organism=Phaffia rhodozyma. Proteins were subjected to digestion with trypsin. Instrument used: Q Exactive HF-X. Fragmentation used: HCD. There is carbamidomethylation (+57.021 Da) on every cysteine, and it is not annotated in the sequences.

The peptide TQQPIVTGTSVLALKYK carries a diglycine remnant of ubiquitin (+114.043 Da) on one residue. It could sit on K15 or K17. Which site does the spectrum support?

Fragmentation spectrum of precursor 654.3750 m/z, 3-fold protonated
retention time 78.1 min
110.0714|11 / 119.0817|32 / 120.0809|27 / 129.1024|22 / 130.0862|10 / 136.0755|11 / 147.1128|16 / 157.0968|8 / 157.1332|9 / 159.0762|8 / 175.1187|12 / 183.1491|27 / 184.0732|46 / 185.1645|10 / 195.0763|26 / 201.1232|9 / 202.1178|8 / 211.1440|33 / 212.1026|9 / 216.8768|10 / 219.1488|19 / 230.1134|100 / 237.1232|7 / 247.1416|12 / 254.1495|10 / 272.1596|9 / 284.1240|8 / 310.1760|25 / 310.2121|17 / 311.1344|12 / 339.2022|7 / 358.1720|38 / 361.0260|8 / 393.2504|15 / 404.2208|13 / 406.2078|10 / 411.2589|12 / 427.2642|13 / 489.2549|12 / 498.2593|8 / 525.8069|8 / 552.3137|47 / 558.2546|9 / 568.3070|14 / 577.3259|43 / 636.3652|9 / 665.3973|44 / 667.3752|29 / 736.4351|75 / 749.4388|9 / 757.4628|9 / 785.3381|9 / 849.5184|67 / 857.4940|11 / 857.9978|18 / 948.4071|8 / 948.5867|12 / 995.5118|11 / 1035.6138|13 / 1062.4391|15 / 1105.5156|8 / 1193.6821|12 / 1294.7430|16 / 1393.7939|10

K15 is the modified position, so the peptide reads TQQPIVTGTSVLALK[GG]YK. ion(s): y1 at 147.1128 and y2 at 310.1760 | fits: K15 | does not fit: K17.

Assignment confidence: 99%
Annotated peaks:
- y1 +K, 147.1128
- y2 +Y, 310.1760
- y3 +K[GG], 552.3137
- y4 +L, 665.3973
- y5 +A, 736.4351
- y6 +L, 849.5184
- y7 +V, 948.5867
- y8 +S, 1035.6138
- y10 +GT, 1193.6821
- y11 +T, 1294.7430
- y12 +V, 1393.7939
- b2 +TQ, 230.1134
- b3 +Q, 358.1720
- b5 +PI, 568.3070
- b6 +V, 667.3752
- y1-H2O, 129.1024
- y1-NH3, 130.0862
- y15-H2O(2+), 857.4940
- y15-NH3(2+), 857.9978
- b2-H2O, 212.1026
- b10-H2O, 995.5118
- a2, 202.1178
- internal TG, 159.0762
- internal PI-CO, 183.1491
- internal VT, 201.1232
- internal PI, 211.1440
- internal PIV, 310.2121
- internal QPI, 339.2022
- internal K[GG]Y, 406.2078
- internal PIVT, 411.2589
- internal ALK[GG], 427.2642
- imm(Y), 136.0755